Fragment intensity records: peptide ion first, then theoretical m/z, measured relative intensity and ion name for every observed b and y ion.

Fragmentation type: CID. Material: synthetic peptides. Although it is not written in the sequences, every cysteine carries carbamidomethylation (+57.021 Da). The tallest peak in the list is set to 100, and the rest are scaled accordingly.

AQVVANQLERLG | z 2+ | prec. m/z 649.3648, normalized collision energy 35
(200.103 4) b2;
(299.171 8) b3;
(345.224 11) y3;
(358.208 2) y6²⁺;
(398.240 5) b4;
(415.230 2) y7²⁺;
(450.749 1) y8²⁺;
(469.277 7) b5;
(474.267 10) y4;
(500.283 2) y9²⁺;
(549.817 4) y10²⁺;
(555.307 100) b10²⁺;
(583.320 6) b6;
(587.351 9) y5;
(611.849 50) b11²⁺;
(613.846 6) y11²⁺;
(711.378 4) b7;
(715.410 5) y6;
(824.462 7) b8;
(829.453 20) y7;
(900.490 16) y8;
(953.505 8) b9;
(999.558 14) y9;
(1098.627 8) y10;
(1109.606 6) b10

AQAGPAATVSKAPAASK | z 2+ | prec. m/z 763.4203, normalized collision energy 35
(234.145 4) y2;
(271.140 2) b3;
(305.182 5) y3;
(328.162 3) b4;
(376.219 3) y4;
(380.222 5) y8²⁺;
(425.214 1) b5;
(473.272 52) y5;
(480.280 3) y10²⁺;
(496.251 5) b6;
(515.798 3) y11²⁺;
(527.288 2) b12²⁺;
(544.309 30) y6;
(551.317 3) y12²⁺;
(567.289 7) b7;
(599.843 44) y13²⁺;
(611.333 1) b14²⁺;
(628.354 60) y14²⁺;
(646.852 3) b15²⁺;
(663.872 100) y15²⁺;
(668.336 5) b8;
(672.404 17) y7;
(690.367 2) b16²⁺;
(727.902 7) y16²⁺;
(767.405 2) b9;
(854.437 6) b10;
(858.504 26) y9;
(959.552 55) y10;
(982.532 9) b11;
(1030.589 29) y11;
(1053.569 34) b12;
(1101.626 4) y12;
(1150.621 2) b13;
(1198.679 25) y13;
(1221.659 6) b14;
(1255.700 14) y14;
(1292.696 11) b15;
(1326.738 14) y15;
(1379.728 3) b16

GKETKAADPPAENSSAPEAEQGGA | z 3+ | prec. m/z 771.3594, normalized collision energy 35
(315.166 3) b3;
(401.209 27) b8²⁺;
(416.214 2) b4;
(449.735 2) b9²⁺;
(461.199 6) y5;
(498.261 1) b10²⁺;
(532.236 6) y6;
(533.780 9) b11²⁺;
(544.309 3) b5;
(598.301 13) b12²⁺;
(615.346 2) b6;
(655.323 9) b13²⁺;
(661.279 8) y7;
(686.383 6) b7;
(698.839 36) b14²⁺;
(742.355 14) b15²⁺;
(758.332 25) y8;
(777.873 2) b16²⁺;
(801.410 48) b8;
(826.400 6) b17²⁺;
(829.369 10) y9;
(890.921 18) b18²⁺;
(898.463 3) b9;
(916.401 2) y10;
(926.440 32) b19²⁺;
(990.961 76) b20²⁺;
(999.456 53) y21²⁺;
(1003.433 4) y11;
(1054.990 7) b21²⁺;
(1063.977 2) y22²⁺;
(1066.553 2) b11;
(1083.501 100) b22²⁺;
(1117.476 4) y12;
(1246.518 5) y13;
(1511.661 11) y16

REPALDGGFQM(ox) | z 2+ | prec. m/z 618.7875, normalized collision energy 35
(286.151 56) b2;
(294.112 26) y2;
(341.680 2) b6²⁺;
(383.204 2) b3;
(398.701 4) b8²⁺;
(441.180 16) y3;
(454.241 36) b4;
(472.235 24) b9²⁺;
(498.202 10) y4;
(536.265 22) b10²⁺;
(555.223 55) y5;
(567.325 100) b5;
(670.250 59) y6;
(682.352 71) b6;
(739.373 19) b7;
(783.334 22) y7;
(796.395 36) b8;
(854.371 2) y8;
(943.463 84) b9;
(951.424 68) y9;
(1071.522 93) b10

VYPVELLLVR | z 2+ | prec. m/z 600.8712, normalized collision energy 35
(263.139 14) b2;
(274.187 6) y2;
(387.271 4) y3;
(459.260 6) b4;
(469.805 100) y8²⁺;
(500.355 13) y4;
(551.337 4) y9²⁺;
(588.303 8) b5;
(701.387 4) b6;
(742.482 4) y6;
(814.471 8) b7;
(927.555 5) b8;
(938.603 40) y8;
(1026.623 3) b9

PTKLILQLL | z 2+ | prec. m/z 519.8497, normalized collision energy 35
(199.108 8) b2;
(245.186 24) y2;
(327.203 10) b3;
(333.731 2) b6²⁺;
(373.245 13) y3;
(397.760 30) b7²⁺;
(420.799 2) y7²⁺;
(440.287 56) b4;
(454.302 100) b8²⁺;
(471.323 3) y8²⁺;
(486.329 27) y4;
(553.371 42) b5;
(599.413 8) y5;
(666.455 49) b6;
(712.497 7) y6;
(794.513 72) b7;
(840.592 14) y7;
(907.598 13) b8;
(941.639 6) y8

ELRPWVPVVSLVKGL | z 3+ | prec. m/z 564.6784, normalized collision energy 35
(189.123 3) y2;
(243.134 1) b2;
(308.705 2) y6²⁺;
(317.218 6) y3;
(358.239 12) y7²⁺;
(391.221 10) b6²⁺;
(399.235 2) b3;
(416.287 37) y4;
(439.748 17) b7²⁺;
(456.300 93) y9²⁺;
(489.282 37) b8²⁺;
(496.288 2) b4;
(505.834 3) y10²⁺;
(529.371 23) y5;
(538.816 65) b9²⁺;
(582.332 11) b10²⁺;
(598.874 2) y11²⁺;
(616.403 42) y6;
(638.874 10) b11²⁺;
(682.367 4) b5;
(688.408 25) b12²⁺;
(715.471 32) y7;
(725.451 2) y13²⁺;
(752.456 31) b13²⁺;
(780.967 15) b14²⁺;
(781.436 100) b6;
(781.993 41) y14²⁺;
(814.540 4) y8;
(911.592 13) y9;
(977.557 8) b8;
(1375.810 1) b12

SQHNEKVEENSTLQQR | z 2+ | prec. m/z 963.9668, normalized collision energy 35
(303.178 9) y2;
(353.157 11) b3;
(467.200 14) b4;
(544.320 7) y4;
(596.242 70) b5;
(645.368 15) y5;
(724.337 23) b6;
(730.871 9) y12²⁺;
(732.400 57) y6;
(823.406 15) b7;
(846.443 65) y7;
(856.422 100) y14²⁺;
(920.451 23) y15²⁺;
(952.448 8) b8;
(975.485 28) y8;
(1081.491 47) b9;
(1104.528 87) y9;
(1203.596 59) y10;
(1331.691 39) y11;
(1460.734 11) y12;
(1496.698 12) b13;
(1574.777 30) y13;
(1752.815 7) b15

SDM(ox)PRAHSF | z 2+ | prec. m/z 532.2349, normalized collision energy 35
(166.086 5) y1;
(253.118 23) y2;
(350.102 6) b3;
(357.688 6) y6²⁺;
(390.177 9) y3;
(406.179 30) b7²⁺;
(431.205 100) y7²⁺;
(449.695 77) b8²⁺;
(488.719 5) y8²⁺;
(603.255 2) b5;
(674.293 6) b6;
(714.368 30) y6;
(811.352 38) b7

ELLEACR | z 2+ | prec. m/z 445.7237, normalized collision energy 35
(175.119 7) y1;
(243.134 33) b2;
(324.660 38) y5²⁺;
(335.150 26) y2;
(356.218 4) b3;
(381.202 2) y6²⁺;
(406.187 100) y3;
(485.261 3) b4;
(535.229 62) y4;
(556.298 1) b5;
(648.313 26) y5;
(716.328 2) b6

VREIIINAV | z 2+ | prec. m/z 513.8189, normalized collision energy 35
(189.123 4) y2;
(303.166 7) y3;
(385.219 1) b3;
(416.250 7) y4;
(419.761 5) b7²⁺;
(455.279 100) b8²⁺;
(464.285 1) y8²⁺;
(498.303 4) b4;
(529.334 2) y5;
(611.388 12) b5;
(724.472 19) b6;
(838.515 8) b7;
(909.552 7) b8

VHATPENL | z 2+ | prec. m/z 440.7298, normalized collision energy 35
(132.102 10) y1;
(237.135 3) b2;
(246.145 37) y2;
(308.172 8) b3;
(318.161 7) b6²⁺;
(375.187 100) y3;
(391.196 2) y7²⁺;
(409.219 61) b4;
(472.240 52) y4;
(573.288 6) y5;
(635.315 64) b6;
(644.325 2) y6;
(749.358 80) b7

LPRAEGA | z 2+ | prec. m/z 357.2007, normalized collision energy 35
(147.076 22) y2;
(211.144 7) b2;
(252.132 3) y5²⁺;
(276.119 2) y3;
(284.166 10) b5²⁺;
(300.659 85) y6²⁺;
(312.677 21) b6²⁺;
(347.156 2) y4;
(367.245 3) b3;
(438.282 7) b4;
(503.257 30) y5;
(567.325 49) b5;
(600.310 100) y6;
(624.346 16) b6

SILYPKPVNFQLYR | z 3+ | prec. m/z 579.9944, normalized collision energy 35
(201.123 15) b2;
(314.207 15) b3;
(338.182 2) y2;
(363.700 3) y5²⁺;
(449.773 5) b8²⁺;
(451.266 5) y3;
(477.271 15) b4;
(506.795 2) b9²⁺;
(631.356 48) y10²⁺;
(700.900 3) b12²⁺;
(712.888 61) y11²⁺;
(726.393 3) y5;
(769.430 100) y12²⁺